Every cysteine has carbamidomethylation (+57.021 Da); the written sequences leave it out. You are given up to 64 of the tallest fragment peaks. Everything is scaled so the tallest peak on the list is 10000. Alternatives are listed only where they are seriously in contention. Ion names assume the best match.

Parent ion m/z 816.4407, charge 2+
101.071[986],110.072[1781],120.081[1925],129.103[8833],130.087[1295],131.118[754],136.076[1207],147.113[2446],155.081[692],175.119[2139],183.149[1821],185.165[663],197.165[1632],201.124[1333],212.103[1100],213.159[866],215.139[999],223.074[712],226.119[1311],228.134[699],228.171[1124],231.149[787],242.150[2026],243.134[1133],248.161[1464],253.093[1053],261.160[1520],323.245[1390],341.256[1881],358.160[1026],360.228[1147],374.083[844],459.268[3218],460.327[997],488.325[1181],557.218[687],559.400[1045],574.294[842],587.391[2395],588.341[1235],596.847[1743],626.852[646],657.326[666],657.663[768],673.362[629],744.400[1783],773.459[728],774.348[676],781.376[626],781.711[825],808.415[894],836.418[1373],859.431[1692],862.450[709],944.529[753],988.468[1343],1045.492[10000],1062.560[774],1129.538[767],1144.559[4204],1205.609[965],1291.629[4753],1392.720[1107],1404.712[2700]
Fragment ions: y(1) at 175.119; y(5) at 459.268; y(6) at 574.294; y(7) at 673.362; y(8) at 744.400; y(9) at 859.431; y(10) at 988.468; y(11) at 1045.492; y(12) at 1144.559; y(13) at 1291.629; y(14) at 1404.712; b(2) at 228.171; b(3) at 341.256; b(4) at 488.325; b(5) at 587.391; b(7) at 773.459; b(3)-H2O at 323.245; a(4) at 460.327; a(5) at 559.400; int. VI-CO at 185.165; int. VI at 213.159; int. IF at 261.160; int. VIF at 360.228; F immonium at 120.081
Candidate: KVIFVGEDAVDAGGVR
Conf.: firm, 99%
Modifications: none
Formula: C72H118N20O23
Monoisotopic mass: 1630.8679 Da
Precursor error: -0.6 ppm
Share of listed intensity explained: 50%
Species: Homo sapiens

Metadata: Sample organism: Homo sapiens. Conditions of this sample: material: bladder tissue; method: LC-MS/MS, Q Exactive HF. Which fragmentation method? HCD.